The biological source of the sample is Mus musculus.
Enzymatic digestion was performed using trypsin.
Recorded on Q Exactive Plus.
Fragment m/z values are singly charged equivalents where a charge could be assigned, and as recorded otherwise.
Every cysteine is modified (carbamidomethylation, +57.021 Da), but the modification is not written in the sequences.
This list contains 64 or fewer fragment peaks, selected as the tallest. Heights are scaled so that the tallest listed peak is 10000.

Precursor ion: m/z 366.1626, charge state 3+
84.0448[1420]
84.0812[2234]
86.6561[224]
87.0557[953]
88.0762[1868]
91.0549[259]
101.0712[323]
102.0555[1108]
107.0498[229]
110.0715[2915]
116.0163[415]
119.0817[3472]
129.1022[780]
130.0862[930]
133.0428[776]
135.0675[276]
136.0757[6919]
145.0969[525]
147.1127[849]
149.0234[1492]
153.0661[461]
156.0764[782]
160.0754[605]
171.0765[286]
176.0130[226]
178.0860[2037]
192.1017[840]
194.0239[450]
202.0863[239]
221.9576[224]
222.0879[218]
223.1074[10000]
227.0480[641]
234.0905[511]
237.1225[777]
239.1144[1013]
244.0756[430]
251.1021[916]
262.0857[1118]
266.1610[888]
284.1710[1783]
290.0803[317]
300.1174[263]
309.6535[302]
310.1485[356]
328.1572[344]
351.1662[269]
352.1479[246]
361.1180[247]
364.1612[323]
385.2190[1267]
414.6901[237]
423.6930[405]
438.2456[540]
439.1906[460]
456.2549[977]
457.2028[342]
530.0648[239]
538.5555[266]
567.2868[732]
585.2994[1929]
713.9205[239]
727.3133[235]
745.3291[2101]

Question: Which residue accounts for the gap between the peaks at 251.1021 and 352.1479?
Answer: Observed 101.0458, residue mass 101.0477, matched to threonine (T).

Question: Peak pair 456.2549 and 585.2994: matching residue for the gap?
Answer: Gap of 129.0445 observed, consistent with residue mass 129.0426 for glutamate (E).

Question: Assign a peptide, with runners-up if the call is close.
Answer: {"SYTCEATHK": 0.99}

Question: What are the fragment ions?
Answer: 84.0448 -> Imm-E-H2O | 84.0812 -> Imm-K-NH3 | 102.0555 -> Imm-E | 110.0715 -> Imm-H | 129.1022 -> y1-H2O+ | 130.0862 -> y1-NH3+ | 133.0428 -> Imm-C(cam) | 136.0757 -> Imm-Y | 147.1127 -> y1+ | 223.1074 -> a2+ | 234.0905 -> int TC-CO | 239.1144 -> int TH | 244.0756 -> int TC-H2O | 251.1021 -> b2+ | 262.0857 -> int TC | 266.1610 -> y2-H2O+ | 284.1710 -> y2+ | 290.0803 -> int CE | 310.1485 -> int ATH | 352.1479 -> b3+ | 361.1180 -> int CEA | 364.1612 -> y6-H2O++ | 385.2190 -> y3+ | 414.6901 -> y7-H2O++ | 423.6930 -> y7++ | 438.2456 -> y4-H2O+ | 439.1906 -> int EATH | 456.2549 -> y4+ | 567.2868 -> y5-H2O+ | 585.2994 -> y5+ | 727.3133 -> y6-H2O+ | 745.3291 -> y6+

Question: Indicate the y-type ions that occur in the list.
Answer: y1, y2, y3, y4, y5, y6 and y7.

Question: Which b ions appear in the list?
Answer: b2 and b3.

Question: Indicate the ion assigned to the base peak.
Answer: m/z 223.1074 is a2+: the first 2 residues (SY), charge 1+, minus CO.